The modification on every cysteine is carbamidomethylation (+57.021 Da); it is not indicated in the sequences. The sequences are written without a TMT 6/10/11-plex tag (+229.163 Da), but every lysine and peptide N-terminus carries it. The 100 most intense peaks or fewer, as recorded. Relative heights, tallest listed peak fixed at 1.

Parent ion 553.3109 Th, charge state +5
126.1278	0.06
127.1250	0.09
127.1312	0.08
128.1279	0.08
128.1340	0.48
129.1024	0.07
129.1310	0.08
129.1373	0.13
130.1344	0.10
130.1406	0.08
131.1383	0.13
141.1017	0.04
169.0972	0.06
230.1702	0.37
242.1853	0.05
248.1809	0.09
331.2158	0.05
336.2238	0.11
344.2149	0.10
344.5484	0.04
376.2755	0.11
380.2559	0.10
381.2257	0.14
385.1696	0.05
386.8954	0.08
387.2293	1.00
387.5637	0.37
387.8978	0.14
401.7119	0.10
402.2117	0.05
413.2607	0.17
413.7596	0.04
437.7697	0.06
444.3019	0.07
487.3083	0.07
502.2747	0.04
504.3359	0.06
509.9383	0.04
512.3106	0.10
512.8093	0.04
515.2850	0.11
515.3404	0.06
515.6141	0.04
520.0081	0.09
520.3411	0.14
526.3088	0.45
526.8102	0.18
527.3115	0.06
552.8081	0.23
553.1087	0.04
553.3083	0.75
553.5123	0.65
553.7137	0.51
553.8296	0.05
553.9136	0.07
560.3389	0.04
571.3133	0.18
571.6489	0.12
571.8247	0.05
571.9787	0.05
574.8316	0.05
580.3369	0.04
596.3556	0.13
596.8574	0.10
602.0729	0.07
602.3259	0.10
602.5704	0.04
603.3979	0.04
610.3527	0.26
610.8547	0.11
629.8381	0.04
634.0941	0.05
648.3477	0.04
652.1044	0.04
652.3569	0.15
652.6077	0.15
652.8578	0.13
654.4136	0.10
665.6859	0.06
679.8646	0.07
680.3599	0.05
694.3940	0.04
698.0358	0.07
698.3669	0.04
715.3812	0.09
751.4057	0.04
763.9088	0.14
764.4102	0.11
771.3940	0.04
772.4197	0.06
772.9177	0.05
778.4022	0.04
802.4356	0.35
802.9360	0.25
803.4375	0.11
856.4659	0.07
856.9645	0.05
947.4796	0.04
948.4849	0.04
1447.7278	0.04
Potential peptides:
1) TLARPGPEPAPATDERDRVQK: very strong, 99%
Formula: C113[13C]8H202N34[15N]2O37
Precursor mass error: -2.2 ppm
Explained intensity: 78%
Bond coverage: 17 of 20
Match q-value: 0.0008
Protein match: Plectin (PLEC, Q15149)
Taxon: Homo sapiens
Order taken from the database: P7-E8, P11-A12, T13-D14
Peak labels: 126.1278 tag reporter, 127.1250 tag reporter, 127.1312 tag reporter, 128.1279 tag reporter, 128.1340 tag reporter, 129.1310 tag reporter, 129.1373 tag reporter, 130.1344 tag reporter, 130.1406 tag reporter, 131.1383 tag reporter, 141.1017 int PA-CO, 169.0972 int PA, 230.1702 cleaved tag, 331.2158 b1, 336.2238 b4^2, 344.2149 y6^3, 344.5484 y6^3 M+1, 376.2755 y1, 380.2559 y4^2, 385.1696 int PATD, 387.2293 y7^3, 387.5637 y7^3 M+1, 387.8978 y7^3 M+2, 413.2607 b6^2, 413.7596 b6^2 M+1, 437.7697 y5^2, 444.3019 b2, 487.3083 y2-NH3, 504.3359 y2, 515.2850 y11^3, 515.3404 b3, 526.3088 b8^2, 526.8102 b8^2 M+1, 527.3115 b8^2 M+2, 553.3083 precursor^5, 553.5123 precursor^5 M+1, 553.7137 precursor^5 M+2, 553.9136 precursor^5 M+3, 571.3133 y13^3, 571.6489 y13^3 M+1, 571.8247 y7-NH3^2, 571.9787 y13^3 M+2, 574.8316 b9^2, 580.3369 y7^2, 603.3979 y3, 610.3527 b10^2, 610.8547 b10^2 M+1, 654.4136 b4-NH3, 665.6859 y16^3, 679.8646 y9-NH3^2, 680.3599 y9-NH3^2 M+1, 694.3940 b12^2, 698.0358 y17^3, 698.3669 y17^3 M+1, 715.3812 y10-NH3^2, 763.9088 y11-NH3^2, 764.4102 y11-NH3^2 M+1, 772.4197 y11^2, 772.9177 y11^2 M+1, 802.4356 b14^2, 802.9360 b14^2 M+1, 803.4375 b14^2 M+2, 856.4659 y13^2, 856.9645 y13^2 M+1

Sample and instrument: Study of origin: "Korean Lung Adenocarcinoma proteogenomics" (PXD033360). Species of origin: Homo sapiens. Recorded for this sample: material: lung tissue; clinical group: never-smoker lung adenocarcinoma without EGFR or ALK alteration; extract: tryptic peptides, high-pH reversed-phase fraction, global proteome; fraction: 14. Peptides were generated by digestion with trypsin. Mass spectrometer: Q Exactive. Fragmentation method: HCD.